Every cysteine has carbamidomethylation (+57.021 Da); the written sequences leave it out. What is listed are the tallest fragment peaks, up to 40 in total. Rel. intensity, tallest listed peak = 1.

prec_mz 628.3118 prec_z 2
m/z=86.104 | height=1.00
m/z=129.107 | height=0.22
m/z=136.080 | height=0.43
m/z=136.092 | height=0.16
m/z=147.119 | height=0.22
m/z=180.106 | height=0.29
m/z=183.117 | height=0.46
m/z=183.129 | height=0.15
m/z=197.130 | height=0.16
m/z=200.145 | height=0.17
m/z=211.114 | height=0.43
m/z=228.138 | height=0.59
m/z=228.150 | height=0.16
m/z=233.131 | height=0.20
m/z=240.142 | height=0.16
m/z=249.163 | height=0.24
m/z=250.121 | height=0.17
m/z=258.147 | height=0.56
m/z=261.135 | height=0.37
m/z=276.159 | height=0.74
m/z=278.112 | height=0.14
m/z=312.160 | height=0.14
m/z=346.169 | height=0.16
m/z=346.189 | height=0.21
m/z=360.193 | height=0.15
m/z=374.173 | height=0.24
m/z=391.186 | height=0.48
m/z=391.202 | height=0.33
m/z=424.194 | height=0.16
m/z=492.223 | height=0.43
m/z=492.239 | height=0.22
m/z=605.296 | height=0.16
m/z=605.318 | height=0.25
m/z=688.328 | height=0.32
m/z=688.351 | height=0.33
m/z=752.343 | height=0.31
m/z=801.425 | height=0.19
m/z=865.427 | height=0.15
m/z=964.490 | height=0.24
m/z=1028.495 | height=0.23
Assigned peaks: 147.119 (y1 +K); 276.159 (y2 +E); 391.186 (y3 +D); 492.223 (y4 +T); 605.318 (y5 +L); 752.343 (y6 +M[Oxidation]); 1028.495 (y8 +YL); 228.138 (b2 +LN); 391.202 (b3 +Y); 865.427 (b7); 258.147 (y2-H2O); 688.351 (y6-CH4SO); 211.114 (b2-NH3); 374.173 (b3-NH3); 200.145 (a2); 250.121 (internal-NY-CO); 278.112 (internal-NY); 424.194 (internal-YLM[Oxidation])
Ranked matches:
  LNYLM[Oxidation]LTDEK - secure, 99%
Molecular formula: C55H90N12O19S
Calculated mass: 1254.6166 Da
Share of listed intensity explained: 51%
Cleavages seen: 8 of 9
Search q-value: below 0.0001
Observed mass: 1254.609 Da

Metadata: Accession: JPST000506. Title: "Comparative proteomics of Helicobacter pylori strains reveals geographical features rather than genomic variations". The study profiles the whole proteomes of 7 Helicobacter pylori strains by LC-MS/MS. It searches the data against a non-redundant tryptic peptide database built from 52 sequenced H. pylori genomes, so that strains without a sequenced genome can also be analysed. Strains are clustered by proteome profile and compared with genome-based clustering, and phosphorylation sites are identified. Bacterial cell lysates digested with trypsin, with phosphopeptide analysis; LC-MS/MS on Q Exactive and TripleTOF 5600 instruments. The sample: organism: Helicobacter pylori. The protein sample was treated with trypsin for digestion.